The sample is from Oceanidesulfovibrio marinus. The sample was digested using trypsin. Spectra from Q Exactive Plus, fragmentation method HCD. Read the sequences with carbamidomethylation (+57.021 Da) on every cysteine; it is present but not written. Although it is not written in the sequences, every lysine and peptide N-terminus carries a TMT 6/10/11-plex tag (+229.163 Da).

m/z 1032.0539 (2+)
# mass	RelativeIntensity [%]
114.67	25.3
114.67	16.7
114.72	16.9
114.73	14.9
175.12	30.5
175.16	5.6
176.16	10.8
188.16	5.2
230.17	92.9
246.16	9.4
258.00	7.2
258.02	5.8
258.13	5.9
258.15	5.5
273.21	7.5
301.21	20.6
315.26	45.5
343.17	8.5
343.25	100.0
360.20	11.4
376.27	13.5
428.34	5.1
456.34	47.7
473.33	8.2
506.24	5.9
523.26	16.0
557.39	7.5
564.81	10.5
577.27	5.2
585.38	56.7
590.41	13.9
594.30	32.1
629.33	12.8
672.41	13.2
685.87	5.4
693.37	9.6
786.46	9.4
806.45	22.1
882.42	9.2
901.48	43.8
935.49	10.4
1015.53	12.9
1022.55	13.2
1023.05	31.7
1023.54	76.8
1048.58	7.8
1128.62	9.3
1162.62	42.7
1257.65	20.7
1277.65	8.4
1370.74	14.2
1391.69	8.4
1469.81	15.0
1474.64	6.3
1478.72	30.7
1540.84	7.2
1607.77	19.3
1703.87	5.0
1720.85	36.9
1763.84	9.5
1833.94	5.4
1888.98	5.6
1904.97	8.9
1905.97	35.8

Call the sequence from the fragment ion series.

Neutral precursor mass: 2062.093 Da, from m/z 1032.0539 at charge 2+.

y series, reading in from the C-terminus, initial value water plus a proton (19.018):
y1 175.12: +156.10 = R
y2 246.16: +71.04 = A
y3 360.20: +114.04 = N
y4 523.26: +163.06 = Y
y5 594.30: +71.04 = A
y6 693.37: +99.07 = V
y7 806.45: +113.08 = L/I
y8 935.49: +129.04 = E
y9 1048.58: +113.09 = L/I
y10 1162.62: +114.04 = N
y11 1277.65: +115.03 = D
y12 1391.69: +114.04 = N
y13 1478.72: +87.03 = S
y14 1607.77: +129.05 = E
y15 1720.85: +113.08 = L/I
From: last y ion; to: whole peptide (MH+); difference: 342.25 = L/I with the terminal +229.16

b-ion series, N-terminus onward, starting at 1.007 (a proton):
b1 343.25: +342.24 = L/I with the terminal +229.16
b2 456.34: +113.09 = L/I
b3 585.38: +129.04 = E
b4 672.41: +87.03 = S
b5 786.46: +114.05 = N
b6 901.48: +115.02 = D
b7 1015.53: +114.05 = N
b8 1128.62: +113.09 = L/I
b9 1257.65: +129.03 = E
b10 1370.74: +113.09 = L/I
b11 1469.81: +99.07 = V
b12 1540.84: +71.03 = A
b(n) 1888.98: +348.14 = a gap that this step does not resolve
From the last b ion up to MH+ less water: 156.11 = R

It matches ILESNDNLELVAYNAR, which is 2062.090 Da by calculation. Caveat: nothing in these steps tells L from I.

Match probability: 0.99
Peak annotations: 343.25 = b1, 230.17 = cleaved tag, 1023.54 = prec-NH3^2, 585.38 = b3, 456.34 = b2, 315.26 = a1, 901.48 = b6, 1162.62 = y10, 1720.85 = y15, 594.30 = y5, 1023.05 = prec-H2O^2, 1478.72 = y13, 175.12 = y1, 806.45 = y7, 1257.65 = b9, 1607.77 = y14, 523.26 = y4, 1469.81 = b11, 1370.74 = b10, 672.41 = b4, 1015.53 = b7, 360.20 = y3, 935.49 = y8, 693.37 = y6, 786.46 = b5, 246.16 = y2, 1128.62 = b8, 343.17 = y3-NH3, 1391.69 = y12, 1277.65 = y11, 1048.58 = y9, 557.39 = a3, 1540.84 = b12, 506.24 = y4-NH3, 1888.98 = b15, 577.27 = y5-NH3, 428.34 = a2